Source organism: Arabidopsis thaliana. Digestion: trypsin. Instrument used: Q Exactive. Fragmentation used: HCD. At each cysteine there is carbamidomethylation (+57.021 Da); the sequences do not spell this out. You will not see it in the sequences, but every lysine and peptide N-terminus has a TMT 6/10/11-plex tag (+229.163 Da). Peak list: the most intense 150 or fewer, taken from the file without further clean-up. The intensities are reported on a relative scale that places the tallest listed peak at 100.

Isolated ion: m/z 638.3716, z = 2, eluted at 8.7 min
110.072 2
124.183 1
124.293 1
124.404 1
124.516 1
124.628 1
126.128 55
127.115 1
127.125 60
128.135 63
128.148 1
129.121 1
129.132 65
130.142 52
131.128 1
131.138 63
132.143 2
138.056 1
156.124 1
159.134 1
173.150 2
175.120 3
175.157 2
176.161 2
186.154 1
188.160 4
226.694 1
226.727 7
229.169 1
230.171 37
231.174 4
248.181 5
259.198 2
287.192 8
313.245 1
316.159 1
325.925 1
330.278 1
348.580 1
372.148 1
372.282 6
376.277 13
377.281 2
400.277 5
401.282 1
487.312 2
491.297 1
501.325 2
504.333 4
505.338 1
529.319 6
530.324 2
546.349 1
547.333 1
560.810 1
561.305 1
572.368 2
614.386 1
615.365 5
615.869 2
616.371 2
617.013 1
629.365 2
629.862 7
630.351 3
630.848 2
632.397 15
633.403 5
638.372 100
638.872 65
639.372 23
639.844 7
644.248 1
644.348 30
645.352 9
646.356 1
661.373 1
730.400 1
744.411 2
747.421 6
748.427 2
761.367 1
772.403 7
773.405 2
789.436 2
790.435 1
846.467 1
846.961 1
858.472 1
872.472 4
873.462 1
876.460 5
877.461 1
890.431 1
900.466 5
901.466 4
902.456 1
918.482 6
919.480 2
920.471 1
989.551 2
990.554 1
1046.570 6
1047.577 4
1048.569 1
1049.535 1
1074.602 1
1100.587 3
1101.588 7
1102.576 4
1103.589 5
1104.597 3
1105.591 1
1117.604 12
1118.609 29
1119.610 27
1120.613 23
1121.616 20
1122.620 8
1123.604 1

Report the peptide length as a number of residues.
7 residues long.

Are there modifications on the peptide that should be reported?
No, none to report.

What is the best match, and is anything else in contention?
GLEDQQK (90%)

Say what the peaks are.
126.128,tag reporter
127.125,tag reporter
128.135,tag reporter
129.132,tag reporter
130.142,tag reporter
131.138,tag reporter
132.143,tag reporter M+1
230.171,whole tag
231.174,whole tag M+1
259.198,a1
287.192,b1
372.148,internal DQQ
372.282,a2
376.277,y1
377.281,y1 M+1
400.277,b2
401.282,b2 M+1
487.312,y2-NH3
501.325,a3
504.333,y2
505.338,y2 M+1
529.319,b3
530.324,b3 M+1
614.386,y3-H2O
615.365,y3-NH3
616.371,y3-NH3 M+1
629.365,precursor-H2O^2
629.862,precursor-NH3^2
632.397,y3
633.403,y3 M+1
638.372,precursor^2
638.872,precursor^2 M+1
639.372,precursor^2 M+2
644.348,b4
645.352,b4 M+1
646.356,b4 M+2
730.400,y4-NH3
744.411,a5
747.421,y4
748.427,y4 M+1
772.403,b5
773.405,b5 M+1
872.472,a6
873.462,a6 M+1
876.460,y5
877.461,y5 M+1
900.466,b6
901.466,b6 M+1
902.456,b6 M+2
989.551,y6
990.554,y6 M+1

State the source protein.
(thale cress) hypothetical protein (AXX17_At1g03340, A0A178WEF3), residues 214 to 220.

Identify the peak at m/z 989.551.
What appears at m/z 989.551 is y6, namely the last 6 residues (LEDQQK), charge 1+.

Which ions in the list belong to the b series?
b1, b2, b3, b4, b5 and b6.

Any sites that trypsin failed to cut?
Missed cleavages: none.